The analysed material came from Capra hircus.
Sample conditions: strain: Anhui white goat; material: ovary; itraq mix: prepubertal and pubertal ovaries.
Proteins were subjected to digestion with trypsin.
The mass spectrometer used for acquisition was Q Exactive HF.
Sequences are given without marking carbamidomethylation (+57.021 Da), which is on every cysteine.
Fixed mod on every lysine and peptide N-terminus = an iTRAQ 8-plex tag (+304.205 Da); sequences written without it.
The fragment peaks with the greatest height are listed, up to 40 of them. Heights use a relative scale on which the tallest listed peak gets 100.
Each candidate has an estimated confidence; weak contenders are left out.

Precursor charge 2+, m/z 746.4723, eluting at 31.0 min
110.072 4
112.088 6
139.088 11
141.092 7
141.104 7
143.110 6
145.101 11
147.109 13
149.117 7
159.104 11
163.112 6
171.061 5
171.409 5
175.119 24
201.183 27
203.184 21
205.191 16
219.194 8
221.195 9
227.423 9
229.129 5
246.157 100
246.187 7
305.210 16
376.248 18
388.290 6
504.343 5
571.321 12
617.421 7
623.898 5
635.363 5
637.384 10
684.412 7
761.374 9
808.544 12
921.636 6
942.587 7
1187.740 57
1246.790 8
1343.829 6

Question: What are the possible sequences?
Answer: AKLPLDAR, 95%

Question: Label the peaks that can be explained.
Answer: 112.09 -> imm(R-NH3) | 175.12 -> y1 | 229.13 -> y2-NH3 | 246.16 -> y2 | 376.25 -> b1 | 571.32 -> y5 | 623.90 -> b6++ | 684.41 -> y6 | 808.54 -> b2 | 921.64 -> b3 | 1246.79 -> b6

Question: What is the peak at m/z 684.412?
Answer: The peak at m/z 684.412 belongs to y6, i.e. the last 6 residues (LPLDAR), charge 1+.

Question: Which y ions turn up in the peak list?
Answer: y1, y2, y5 and y6.